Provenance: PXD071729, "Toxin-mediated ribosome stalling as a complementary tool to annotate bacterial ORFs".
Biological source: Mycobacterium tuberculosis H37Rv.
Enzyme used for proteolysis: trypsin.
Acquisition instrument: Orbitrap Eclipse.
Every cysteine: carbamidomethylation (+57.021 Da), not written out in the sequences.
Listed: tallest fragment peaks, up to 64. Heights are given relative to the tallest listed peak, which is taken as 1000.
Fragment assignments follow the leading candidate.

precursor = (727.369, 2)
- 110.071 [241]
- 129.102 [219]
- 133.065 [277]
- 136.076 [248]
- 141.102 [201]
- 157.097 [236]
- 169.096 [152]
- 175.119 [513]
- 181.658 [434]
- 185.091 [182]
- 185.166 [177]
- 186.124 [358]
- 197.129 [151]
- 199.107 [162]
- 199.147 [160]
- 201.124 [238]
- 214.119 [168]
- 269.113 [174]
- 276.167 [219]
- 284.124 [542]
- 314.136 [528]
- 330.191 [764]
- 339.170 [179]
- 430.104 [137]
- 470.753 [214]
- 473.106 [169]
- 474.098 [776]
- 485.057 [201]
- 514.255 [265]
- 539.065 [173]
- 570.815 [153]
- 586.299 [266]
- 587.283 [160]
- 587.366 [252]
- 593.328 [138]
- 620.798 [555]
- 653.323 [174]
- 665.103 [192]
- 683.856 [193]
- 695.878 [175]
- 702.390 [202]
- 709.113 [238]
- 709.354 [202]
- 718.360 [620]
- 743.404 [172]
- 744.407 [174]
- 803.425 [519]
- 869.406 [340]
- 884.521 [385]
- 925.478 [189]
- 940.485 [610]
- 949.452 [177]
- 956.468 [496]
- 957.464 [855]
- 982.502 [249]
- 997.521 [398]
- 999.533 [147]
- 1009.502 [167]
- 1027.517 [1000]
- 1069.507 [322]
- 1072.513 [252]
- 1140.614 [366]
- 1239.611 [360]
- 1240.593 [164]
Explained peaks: 175.119 = y1 +R, 702.390 = y6, 803.425 = y7 +T, 940.485 = y8 +H, 470.753 = y8^2+, 1027.517 = y9 +S, 1140.614 = y10 +L, 570.815 = y10^2+, 683.856 = y12^2+ +PE, 185.091 = b2 +SP, 314.136 = b3 +E, 514.255 = b5 +LS, 1009.502 = y9-18, 157.097 = a2, 718.360 = precursor-18^2+, 110.071 = imm(H)
Assignment: SPELSHTDGLIER
Probability correct: 99%
Competing matches: -
Matched intensity: 31%
Backbone bonds with an ion: 8 of 12
Protein: Conserved protein (Rv0925c, I6Y946)
Location: 30-42
Species: Mycobacterium tuberculosis
Residues whose order the peaks leave open: D8-E12